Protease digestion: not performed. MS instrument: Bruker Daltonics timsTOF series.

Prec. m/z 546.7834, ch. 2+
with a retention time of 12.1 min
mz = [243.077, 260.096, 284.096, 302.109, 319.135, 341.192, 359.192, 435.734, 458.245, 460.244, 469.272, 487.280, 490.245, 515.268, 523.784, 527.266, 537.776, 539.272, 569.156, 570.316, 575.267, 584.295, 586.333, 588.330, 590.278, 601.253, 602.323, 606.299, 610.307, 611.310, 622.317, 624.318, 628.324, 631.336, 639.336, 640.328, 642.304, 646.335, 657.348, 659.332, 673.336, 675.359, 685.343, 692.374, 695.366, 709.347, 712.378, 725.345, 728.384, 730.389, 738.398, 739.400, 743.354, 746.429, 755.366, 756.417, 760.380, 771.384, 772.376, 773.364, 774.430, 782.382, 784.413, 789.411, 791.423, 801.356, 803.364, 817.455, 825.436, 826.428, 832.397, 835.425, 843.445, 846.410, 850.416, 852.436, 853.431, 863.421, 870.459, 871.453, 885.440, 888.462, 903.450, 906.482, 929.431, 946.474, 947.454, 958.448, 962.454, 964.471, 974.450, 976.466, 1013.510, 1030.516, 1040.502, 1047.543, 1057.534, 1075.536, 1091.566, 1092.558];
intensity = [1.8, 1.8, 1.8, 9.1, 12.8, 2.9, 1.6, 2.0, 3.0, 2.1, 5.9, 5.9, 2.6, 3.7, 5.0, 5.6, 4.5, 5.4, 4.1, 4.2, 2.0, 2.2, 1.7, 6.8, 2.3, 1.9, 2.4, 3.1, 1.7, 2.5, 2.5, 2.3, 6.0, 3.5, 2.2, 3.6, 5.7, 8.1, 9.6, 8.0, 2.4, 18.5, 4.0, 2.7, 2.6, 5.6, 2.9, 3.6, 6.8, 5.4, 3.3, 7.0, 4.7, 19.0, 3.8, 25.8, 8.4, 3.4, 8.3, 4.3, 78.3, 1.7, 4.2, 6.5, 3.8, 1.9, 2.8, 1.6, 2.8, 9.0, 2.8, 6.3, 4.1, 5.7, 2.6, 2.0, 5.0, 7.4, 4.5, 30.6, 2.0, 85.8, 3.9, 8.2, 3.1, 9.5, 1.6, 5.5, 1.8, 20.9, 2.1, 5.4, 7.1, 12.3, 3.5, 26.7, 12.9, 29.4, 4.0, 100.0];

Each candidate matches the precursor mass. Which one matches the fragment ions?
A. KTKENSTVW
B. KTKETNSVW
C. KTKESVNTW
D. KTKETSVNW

Final answer: D, KTKETSVNW. How many b and y ions does each candidate match? 6 for A, 7 for B, 5 for C and 9 for D.

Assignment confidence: 99%
Annotation:
302.109	y2-NH3+
319.135	y2+
359.192	internal TKE
435.734	b8-H2O++
469.272	b4-H2O+
487.280	b4+
537.776	precursor-H2O++
570.316	b5-H2O+
588.330	b5+
606.299	y5+
657.348	b6-H2O+
675.359	b6+
746.429	a7+
756.417	b7-H2O+
774.430	b7+
846.410	y7-NH3+
863.421	y7+
870.459	b8-H2O+
871.453	b8-NH3+
888.462	b8+
946.474	y8-H2O+
947.454	y8-NH3+
964.471	y8+
1092.558	precursor+